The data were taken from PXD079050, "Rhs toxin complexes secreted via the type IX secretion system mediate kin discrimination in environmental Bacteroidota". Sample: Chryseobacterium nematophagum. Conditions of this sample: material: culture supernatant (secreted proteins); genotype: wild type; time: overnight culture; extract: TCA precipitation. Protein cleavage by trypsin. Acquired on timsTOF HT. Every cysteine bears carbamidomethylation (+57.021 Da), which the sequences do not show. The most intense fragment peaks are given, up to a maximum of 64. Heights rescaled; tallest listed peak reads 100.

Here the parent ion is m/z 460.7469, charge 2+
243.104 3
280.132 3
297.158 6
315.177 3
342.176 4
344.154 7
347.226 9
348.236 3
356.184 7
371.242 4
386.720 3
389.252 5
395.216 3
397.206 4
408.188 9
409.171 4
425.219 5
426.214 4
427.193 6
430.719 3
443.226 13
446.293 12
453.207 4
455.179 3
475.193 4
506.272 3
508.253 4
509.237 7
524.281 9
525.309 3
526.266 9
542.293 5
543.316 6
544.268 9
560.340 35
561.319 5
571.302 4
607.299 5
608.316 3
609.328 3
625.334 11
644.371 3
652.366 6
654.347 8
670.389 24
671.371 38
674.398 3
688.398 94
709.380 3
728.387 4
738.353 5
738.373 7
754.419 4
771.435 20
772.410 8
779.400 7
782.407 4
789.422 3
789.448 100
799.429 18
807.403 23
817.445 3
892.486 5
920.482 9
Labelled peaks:
* 347.226 = y3
* 446.293 = y4
* 560.340 = y5
* 688.398 = y6
* 789.448 = y7
* 475.193 = b4
* 543.316 = y5-17
* 670.389 = y6-18
* 671.371 = y6-17
* 771.435 = y7-18
* 772.410 = y7-17
* 386.720 = y7-17(2+)
* 920.482 = precursor
* 342.176 = internal QNV
* 344.154 = internal TQN
* 443.226 = internal TQNV
Best hit: MTQNVTVK
Confidence: almost certain
Formula: C38H69N11O13S
Theoretical neutral mass: 919.4797 Da
Matched intensity: 60%
Bond coverage: 5 of 7
Species: Chryseobacterium nematophagum